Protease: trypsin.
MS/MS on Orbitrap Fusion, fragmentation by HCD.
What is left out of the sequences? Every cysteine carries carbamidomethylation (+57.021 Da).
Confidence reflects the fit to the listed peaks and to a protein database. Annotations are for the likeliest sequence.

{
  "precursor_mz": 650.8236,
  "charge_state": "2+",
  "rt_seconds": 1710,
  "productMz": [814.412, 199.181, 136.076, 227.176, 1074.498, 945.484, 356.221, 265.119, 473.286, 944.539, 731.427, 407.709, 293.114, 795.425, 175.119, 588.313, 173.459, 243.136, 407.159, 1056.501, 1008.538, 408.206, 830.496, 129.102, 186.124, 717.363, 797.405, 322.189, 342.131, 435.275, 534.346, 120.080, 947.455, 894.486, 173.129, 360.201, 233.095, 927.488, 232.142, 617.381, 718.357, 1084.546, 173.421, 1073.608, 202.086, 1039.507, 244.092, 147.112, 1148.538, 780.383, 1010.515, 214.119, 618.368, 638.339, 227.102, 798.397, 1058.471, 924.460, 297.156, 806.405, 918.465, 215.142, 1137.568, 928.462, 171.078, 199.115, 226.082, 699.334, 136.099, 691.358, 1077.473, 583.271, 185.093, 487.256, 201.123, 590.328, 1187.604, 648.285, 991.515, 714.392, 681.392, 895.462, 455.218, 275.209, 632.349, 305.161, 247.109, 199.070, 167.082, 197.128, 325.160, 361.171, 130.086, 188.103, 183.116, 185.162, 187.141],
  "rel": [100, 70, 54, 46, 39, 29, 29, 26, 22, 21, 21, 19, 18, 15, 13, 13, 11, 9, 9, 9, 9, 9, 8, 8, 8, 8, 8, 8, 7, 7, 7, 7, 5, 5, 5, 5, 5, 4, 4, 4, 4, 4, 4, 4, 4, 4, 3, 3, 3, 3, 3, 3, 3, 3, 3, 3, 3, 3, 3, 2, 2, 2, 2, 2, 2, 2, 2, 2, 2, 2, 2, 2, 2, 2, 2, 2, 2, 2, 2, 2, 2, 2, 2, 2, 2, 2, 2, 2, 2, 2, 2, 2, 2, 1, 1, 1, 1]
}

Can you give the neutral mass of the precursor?
Neutral mass: 1299.633 Da; formula: (m/z − 1.00728) × 2.

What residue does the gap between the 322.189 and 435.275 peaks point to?
Observed difference: 113.086. Matching residue: leucine or isoleucine (L/I). Residue mass: 113.084.

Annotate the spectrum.
136.076: Imm-Y | 265.119: a2+ | 944.539: y8-CH4SO+ | 731.427: y6-CH4SO+ | 293.114: b2+ | 795.425: y6+ | 175.119: y1+ | 407.159: b3+ | 1008.538: y8+ | 830.496: y7-CH4SO+ | 322.189: y2+ | 435.275: y3+ | 534.346: y4+ | 120.080: Imm-F | 894.486: y7+ | 617.381: y5-CH4SO+ | 1137.568: y9+ | 991.515: y8-NH3+ | 681.392: y5+ | 305.161: y2-NH3+

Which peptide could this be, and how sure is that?
* YENVNM[Oxidation]VIFR, probability 99%

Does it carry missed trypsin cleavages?
It has none.

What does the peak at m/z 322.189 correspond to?
The peak at m/z 322.189 is the ion y2+, which here means the last 2 residues (FR), charge 1+.

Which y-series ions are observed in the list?
y1, y2, y3, y4, y5, y6, y7, y8 and y9.

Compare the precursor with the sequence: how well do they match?
m/z (calc) = 650.8214; error = +3.4 ppm.